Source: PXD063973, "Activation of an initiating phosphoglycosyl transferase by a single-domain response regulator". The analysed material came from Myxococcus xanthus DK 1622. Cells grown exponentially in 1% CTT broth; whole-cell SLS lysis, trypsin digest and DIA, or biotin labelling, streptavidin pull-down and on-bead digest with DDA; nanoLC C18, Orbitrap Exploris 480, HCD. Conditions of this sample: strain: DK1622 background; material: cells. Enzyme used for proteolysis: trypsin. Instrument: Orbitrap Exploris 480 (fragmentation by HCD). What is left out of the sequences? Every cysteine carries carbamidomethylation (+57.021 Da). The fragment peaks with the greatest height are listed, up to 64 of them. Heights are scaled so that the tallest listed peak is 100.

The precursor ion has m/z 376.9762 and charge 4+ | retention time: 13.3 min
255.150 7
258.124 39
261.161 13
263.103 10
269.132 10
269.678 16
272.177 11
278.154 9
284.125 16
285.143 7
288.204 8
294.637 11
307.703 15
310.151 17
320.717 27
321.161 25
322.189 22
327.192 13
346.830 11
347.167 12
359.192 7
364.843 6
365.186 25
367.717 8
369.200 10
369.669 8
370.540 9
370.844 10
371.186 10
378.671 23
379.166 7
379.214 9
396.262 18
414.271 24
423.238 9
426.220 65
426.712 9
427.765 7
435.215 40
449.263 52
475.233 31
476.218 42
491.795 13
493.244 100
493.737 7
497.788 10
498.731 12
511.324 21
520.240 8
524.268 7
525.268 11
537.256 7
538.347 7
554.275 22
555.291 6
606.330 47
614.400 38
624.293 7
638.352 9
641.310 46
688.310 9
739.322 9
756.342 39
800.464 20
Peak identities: 614.400 is y_5, 307.703 is y_5^2, 800.464 is y_7 +GE, 449.263 is y_8^2 +P, 497.788 is y_9^2 +P, 414.271 is b_4, 511.324 is b_5 +P, 396.262 is b_4-H2O
Proposed sequence: ATKLPPPGEPLTKR
Assignment confidence: 0.90
Close rivals: -
Molecular formula: C68H117N19O19
Precursor error: -1.1 ppm
Cleavages seen: 5 of 13
Species: Myxococcus xanthus
Observed mass: 1503.876 Da
Likely also present: AWLDSQGGHR/3 at m/z 376.18, with 258.124 is b_2, 369.200 is y_3, 426.220 is y_4, 641.310 is y_6, 756.342 is y_7